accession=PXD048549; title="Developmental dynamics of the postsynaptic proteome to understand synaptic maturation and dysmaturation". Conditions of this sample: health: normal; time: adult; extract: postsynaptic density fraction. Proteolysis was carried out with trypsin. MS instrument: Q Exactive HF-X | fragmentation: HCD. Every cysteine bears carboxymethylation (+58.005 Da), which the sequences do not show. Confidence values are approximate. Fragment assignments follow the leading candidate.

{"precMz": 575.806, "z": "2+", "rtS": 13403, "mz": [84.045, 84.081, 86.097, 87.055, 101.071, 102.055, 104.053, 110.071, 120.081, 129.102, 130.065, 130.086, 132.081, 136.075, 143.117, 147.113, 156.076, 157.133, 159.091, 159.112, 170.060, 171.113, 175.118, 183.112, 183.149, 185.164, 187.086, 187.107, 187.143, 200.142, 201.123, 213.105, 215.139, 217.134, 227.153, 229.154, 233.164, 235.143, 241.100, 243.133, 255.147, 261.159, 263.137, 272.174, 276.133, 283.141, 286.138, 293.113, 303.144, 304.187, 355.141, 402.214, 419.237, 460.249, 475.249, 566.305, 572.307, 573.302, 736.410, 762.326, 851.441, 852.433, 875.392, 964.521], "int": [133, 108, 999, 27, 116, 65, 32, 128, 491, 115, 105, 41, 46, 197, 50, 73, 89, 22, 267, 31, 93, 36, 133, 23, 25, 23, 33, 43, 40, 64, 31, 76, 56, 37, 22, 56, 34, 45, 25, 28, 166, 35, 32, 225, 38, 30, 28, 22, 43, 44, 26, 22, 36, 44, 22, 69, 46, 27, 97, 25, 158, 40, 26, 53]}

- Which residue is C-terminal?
  The residue is arginine (R).

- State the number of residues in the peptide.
  It has 9 residues.

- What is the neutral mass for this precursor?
  The value is 1149.597 Da, the product of (m/z − 1.00728) and 2.

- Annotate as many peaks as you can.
  175.118  y1
272.174  y2
419.237  y3
566.305  y4
736.410  y6
851.441  y7
964.521  y8
255.147  y2-NH3
402.214  y3-NH3
143.117  internal-GL-CO
171.113  internal-GL
233.164  internal-LF-CO
261.159  internal-LF
286.138  internal-LDG
86.097  imm. L/I
120.081  imm. F
159.091  imm. W

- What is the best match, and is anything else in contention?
  1) WLDGLFFPR [99%]

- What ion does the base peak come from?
  m/z 86.097 is labelled imm. L/I, which refers to the immonium ion of leucine or isoleucine.